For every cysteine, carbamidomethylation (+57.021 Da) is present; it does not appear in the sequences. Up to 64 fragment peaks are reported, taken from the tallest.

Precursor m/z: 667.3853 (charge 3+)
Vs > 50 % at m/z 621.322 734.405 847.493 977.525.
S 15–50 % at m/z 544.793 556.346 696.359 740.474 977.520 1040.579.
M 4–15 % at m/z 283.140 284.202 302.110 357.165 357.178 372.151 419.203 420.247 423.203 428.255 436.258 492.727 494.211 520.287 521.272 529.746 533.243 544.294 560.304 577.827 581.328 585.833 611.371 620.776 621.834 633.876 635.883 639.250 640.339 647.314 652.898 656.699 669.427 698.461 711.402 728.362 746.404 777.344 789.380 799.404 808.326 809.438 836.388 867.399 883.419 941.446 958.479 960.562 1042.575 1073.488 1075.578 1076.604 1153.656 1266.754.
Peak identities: y(6) (621.322), y(7) +I (734.405), y(8) +I (847.493), y(9) +I (960.562), b(5) (556.346), b(6) +I (669.427), b(7) +A (740.474), b(10) +NAD (1040.579), b(11) +I (1153.656), b(12) +I (1266.754), b(12)++ (633.876), y(12)-H2O++ (621.834), int. ANAD (372.151), int. LNTV (428.255)
Rank 1: KLNTVIANADIIITTTGNK (confidence 0.90)
Modified residues: none; Calculated mass: 1999.1314 Da; Cleavages seen: 7 of 18; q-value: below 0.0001; Source protein: Adenosylhomocysteinase (ahcY, A5FJK3); Residues: 267-285; Species: Flavobacterium johnsoniae; Observed mass: 1999.134 Da

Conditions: Sample: Flavobacterium johnsoniae. The sample: medium: CYE medium. Peptides were produced with trypsin as the protease. Instrument of acquisition: timsTOF Pro.